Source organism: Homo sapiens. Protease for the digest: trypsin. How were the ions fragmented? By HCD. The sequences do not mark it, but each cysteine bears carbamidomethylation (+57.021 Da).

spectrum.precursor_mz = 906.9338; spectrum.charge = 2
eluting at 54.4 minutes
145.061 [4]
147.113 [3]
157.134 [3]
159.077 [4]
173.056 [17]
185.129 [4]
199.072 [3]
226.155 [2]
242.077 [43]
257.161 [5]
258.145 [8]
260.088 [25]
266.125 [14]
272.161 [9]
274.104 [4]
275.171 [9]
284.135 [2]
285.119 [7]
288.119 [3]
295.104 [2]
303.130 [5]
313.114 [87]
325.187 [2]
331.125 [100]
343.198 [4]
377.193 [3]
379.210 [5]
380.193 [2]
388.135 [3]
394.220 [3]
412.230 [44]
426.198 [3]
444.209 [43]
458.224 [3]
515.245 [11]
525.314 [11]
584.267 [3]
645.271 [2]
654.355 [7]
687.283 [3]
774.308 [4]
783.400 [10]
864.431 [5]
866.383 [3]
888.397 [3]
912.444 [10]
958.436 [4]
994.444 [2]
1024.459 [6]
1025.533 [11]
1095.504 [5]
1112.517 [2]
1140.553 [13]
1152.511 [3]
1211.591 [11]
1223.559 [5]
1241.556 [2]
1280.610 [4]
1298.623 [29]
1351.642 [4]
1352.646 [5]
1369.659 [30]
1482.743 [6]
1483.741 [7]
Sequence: (+43.01)-ESALASADLEEEIHQK
Assignment confidence: confident
PTMs: carbamylation on the N-terminus | Formula: C75H121N21O31 | Mass error: -0.4 ppm | Explained intensity: 89% | Cleavages seen: 15 of 15
Annotation:
m/z 145.061: a(1)
m/z 147.113: y(1)
m/z 157.134: int AL-CO
m/z 159.077: int SA
m/z 173.056: b(1)
m/z 185.129: int AL
m/z 242.077: b(2)-H2O
m/z 257.161: y(2)-H2O
m/z 258.145: y(2)-NH3
m/z 260.088: b(2)
m/z 266.125: int HQ
m/z 272.161: int SAL
m/z 274.104: int SAD
m/z 275.171: y(2)
m/z 303.130: a(3)
m/z 313.114: b(3)-H2O
m/z 331.125: b(3)
m/z 343.198: int SALA
m/z 379.210: int IHQ
m/z 380.193: int EIH
m/z 388.135: int EEE
m/z 394.220: y(3)-H2O
m/z 412.230: y(3)
m/z 426.198: b(4)-H2O
m/z 444.209: b(4)
m/z 515.245: b(5)
m/z 525.314: y(4)
m/z 584.267: b(6)-H2O
m/z 654.355: y(5)
m/z 783.400: y(6)
m/z 912.444: y(7)
m/z 1025.533: y(8)
m/z 1140.553: y(9)
m/z 1211.591: y(10)
m/z 1280.610: y(11)-H2O
m/z 1298.623: y(11)
m/z 1351.642: y(12)-H2O
m/z 1352.646: y(12)-H2O iso1
m/z 1369.659: y(12)
m/z 1482.743: y(13)
m/z 1483.741: y(13) iso1